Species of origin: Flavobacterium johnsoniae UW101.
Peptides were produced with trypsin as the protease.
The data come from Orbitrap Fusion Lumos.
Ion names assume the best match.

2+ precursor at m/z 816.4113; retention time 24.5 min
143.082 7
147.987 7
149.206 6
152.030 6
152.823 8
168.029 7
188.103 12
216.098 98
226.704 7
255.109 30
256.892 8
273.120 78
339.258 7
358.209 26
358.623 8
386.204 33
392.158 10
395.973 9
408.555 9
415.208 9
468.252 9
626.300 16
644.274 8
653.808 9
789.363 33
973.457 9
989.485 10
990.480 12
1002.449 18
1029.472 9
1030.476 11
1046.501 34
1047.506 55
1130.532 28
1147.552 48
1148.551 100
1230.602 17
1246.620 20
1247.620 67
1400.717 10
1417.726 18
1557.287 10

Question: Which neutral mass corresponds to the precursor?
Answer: 1630.808 Da; that is (m/z − 1.00728) times 2.

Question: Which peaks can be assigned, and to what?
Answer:
  188.103 a2
  216.098 b2
  255.109 b3-H2O
  273.120 b3
  358.209 a4
  386.204 b4
  392.158 int(YNN)
  626.300 y5
  789.363 y6
  989.485 y8
  990.480 y8 isotope
  1029.472 y9-NH3
  1030.476 y9-NH3 isotope
  1046.501 y9
  1130.532 y10-NH3
  1147.552 y10
  1246.620 y11

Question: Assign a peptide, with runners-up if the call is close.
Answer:
1. NTGLVTGSIYNNNHK, confident

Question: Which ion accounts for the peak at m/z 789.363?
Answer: m/z 789.363, ion y6, the last 6 residues (YNNNHK), charge 1+.

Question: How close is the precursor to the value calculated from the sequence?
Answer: Theory gives m/z 816.4104; the error is then +1.1 ppm.

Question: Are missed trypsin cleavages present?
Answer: None were missed.